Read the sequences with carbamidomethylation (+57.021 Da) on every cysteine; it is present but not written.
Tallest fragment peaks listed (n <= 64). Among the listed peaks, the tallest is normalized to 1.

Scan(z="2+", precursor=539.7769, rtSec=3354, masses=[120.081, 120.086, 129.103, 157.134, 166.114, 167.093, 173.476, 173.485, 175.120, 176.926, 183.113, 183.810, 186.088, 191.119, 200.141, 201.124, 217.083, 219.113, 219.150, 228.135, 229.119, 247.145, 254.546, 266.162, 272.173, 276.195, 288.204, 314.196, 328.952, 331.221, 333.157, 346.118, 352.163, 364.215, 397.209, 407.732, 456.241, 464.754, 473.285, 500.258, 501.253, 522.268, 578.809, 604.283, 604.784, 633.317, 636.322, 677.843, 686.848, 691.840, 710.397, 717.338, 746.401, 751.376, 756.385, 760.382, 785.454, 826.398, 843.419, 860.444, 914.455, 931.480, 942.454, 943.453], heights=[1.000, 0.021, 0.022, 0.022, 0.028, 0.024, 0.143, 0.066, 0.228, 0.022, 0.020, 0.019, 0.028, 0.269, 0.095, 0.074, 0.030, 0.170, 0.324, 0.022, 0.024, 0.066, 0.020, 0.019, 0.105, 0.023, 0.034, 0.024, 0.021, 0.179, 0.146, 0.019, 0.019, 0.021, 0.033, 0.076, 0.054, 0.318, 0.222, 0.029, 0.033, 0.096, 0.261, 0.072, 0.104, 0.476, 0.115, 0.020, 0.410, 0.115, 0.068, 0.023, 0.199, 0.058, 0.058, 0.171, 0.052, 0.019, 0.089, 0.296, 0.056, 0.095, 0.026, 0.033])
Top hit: FANLCGQLR
Estimated confidence: secure
Other contenders: none
Modifications: only the fixed ones; Elemental formula: C46H75N15O13S; Monoisotopic mass: 1077.5389 Da; Error: +0.3 ppm; Intensity explained: 49%; Bond coverage: 7 of 8; Protein match: HD domain-containing protein (DVU_2517, Q728T5); Position in protein: 200-208; Taxon: Nitratidesulfovibrio vulgaris; Observed mass: 1077.539 Da; Order not shown by the fragments: G6-Q7
Ion assignments: imm(F) at 120.08; y1 at 175.12; AN internal at 186.09; a2 at 191.12; NL-CO internal at 200.14; b2 at 219.11; NL internal at 228.14; y2 at 288.20; b3 at 333.16; CGQ internal at 346.12; y4 at 473.29; y5 at 633.32; y6 at 746.40; y7-NH3 at 843.42; y7 at 860.44; y8-NH3 at 914.46; y8 at 931.48

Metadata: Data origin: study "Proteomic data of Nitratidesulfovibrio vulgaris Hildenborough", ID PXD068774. The sample was sourced from Nitratidesulfovibrio vulgaris str. Hildenborough. The study examines how the sulfonamide antibiotic sulfamethoxazole (SMX) affects the physiology and proteome of the sulfate-reducing bacterium Nitratidesulfovibrio vulgaris Hildenborough, which transforms SMX anaerobically. Triplicate cultures grown on hydrogen plus acetate with sulfate, with or without 100 µM SMX, and SMX cultures grown with lactate and sulfate were harvested in stationary phase for label-free shotgun proteomics. Recorded for this sample: strain: Hildenborough DSM 644; material: whole cell pellet; treatment: no sulfamethoxazole; dose: 0 µM; medium: hydrogen, acetate, sulfate; time: day 31, late stationary phase; extract: tryptic digest of crude extract. The proteins underwent trypsin digestion. Instrument = Orbitrap Fusion; fragmentation = HCD.